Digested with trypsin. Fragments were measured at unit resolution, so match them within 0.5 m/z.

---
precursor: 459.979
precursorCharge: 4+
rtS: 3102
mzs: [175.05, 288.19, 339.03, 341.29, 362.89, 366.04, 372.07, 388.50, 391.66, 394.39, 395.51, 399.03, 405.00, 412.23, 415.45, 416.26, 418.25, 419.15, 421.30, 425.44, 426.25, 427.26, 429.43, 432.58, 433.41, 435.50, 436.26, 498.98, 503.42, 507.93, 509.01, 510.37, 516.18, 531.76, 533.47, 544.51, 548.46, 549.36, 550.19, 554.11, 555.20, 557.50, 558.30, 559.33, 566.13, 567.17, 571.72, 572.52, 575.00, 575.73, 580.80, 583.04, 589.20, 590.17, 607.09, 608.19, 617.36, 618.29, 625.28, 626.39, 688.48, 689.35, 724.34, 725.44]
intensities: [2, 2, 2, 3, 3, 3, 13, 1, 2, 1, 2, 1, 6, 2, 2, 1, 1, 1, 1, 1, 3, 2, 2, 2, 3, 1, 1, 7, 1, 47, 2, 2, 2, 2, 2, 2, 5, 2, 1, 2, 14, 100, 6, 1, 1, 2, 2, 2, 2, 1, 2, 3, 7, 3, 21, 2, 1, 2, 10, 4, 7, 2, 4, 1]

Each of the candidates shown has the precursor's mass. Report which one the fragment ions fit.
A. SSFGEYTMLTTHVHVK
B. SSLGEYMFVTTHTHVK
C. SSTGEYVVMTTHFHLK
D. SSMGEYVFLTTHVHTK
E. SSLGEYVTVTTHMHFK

Option C.

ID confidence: almost certain
Explained peaks: 175.05 is b2+, 341.29 is y5++, 372.07 is y9+++, 507.93 is y8++, 555.20 is y14+++, 557.50 is y9++, 607.09 is y10++, 625.28 is b6+, 626.39 is b6+ iso1, 688.48 is y11++, 724.34 is b7+, 725.44 is b7+ iso1